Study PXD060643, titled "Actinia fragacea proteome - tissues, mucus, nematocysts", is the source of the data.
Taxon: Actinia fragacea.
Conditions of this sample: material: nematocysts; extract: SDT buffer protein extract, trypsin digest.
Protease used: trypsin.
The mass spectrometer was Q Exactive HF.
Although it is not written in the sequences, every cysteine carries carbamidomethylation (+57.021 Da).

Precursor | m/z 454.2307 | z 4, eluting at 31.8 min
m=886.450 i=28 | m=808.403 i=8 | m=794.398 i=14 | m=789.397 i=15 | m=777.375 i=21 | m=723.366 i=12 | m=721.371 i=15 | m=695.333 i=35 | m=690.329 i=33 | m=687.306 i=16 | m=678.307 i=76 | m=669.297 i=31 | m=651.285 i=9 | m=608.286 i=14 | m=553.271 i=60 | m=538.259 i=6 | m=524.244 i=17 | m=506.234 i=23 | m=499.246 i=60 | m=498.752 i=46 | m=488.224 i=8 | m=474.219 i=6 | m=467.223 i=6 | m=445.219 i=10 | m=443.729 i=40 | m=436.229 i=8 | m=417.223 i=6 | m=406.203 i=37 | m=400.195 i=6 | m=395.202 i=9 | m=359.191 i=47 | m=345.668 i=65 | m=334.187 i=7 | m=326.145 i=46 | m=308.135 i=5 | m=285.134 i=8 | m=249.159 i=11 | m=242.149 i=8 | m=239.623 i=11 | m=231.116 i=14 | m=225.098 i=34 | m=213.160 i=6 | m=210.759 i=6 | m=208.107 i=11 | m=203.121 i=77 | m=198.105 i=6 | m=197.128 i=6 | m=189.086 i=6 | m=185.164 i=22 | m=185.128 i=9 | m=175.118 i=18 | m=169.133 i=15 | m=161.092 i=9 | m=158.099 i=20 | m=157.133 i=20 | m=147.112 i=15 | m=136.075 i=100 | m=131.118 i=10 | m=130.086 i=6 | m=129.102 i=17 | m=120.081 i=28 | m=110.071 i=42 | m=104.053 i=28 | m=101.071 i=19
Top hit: SHTPTYIQPVHFGSSR (prob. 99%)
Formula: C81H120N24O24
Precursor mass error: +1.6 ppm
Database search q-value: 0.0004
Protein: Uncharacterized protein LOC116288220 isoform X1 (LOC116288220, A0A6P8H5V5)
Observed mass: 1812.894 Da
Peak annotations: 101.071 (Imm-Q), 110.071 (Imm-H), 120.081 (Imm-F), 136.075 (Imm-Y), 169.133 (internal-PV-28), 175.118 (y1), 197.128 (internal-PV), 225.098 (b2), 242.149 (internal-IQ), 285.134 (internal-HF), 308.135 (b3-18), 326.145 (b3), 334.187 (internal-PVH), 345.668 (y6(2+)), 395.202 (y7(2+)), 406.203 (y4), 443.729 (y8(2+)), 498.752 (y9-18(2+)), 499.246 (y9-17(2+)), 506.234 (b5-18), 524.244 (b5), 553.271 (y5), 669.297 (b6-18), 687.306 (b6), 690.329 (y6), 789.397 (y7), 886.450 (y8)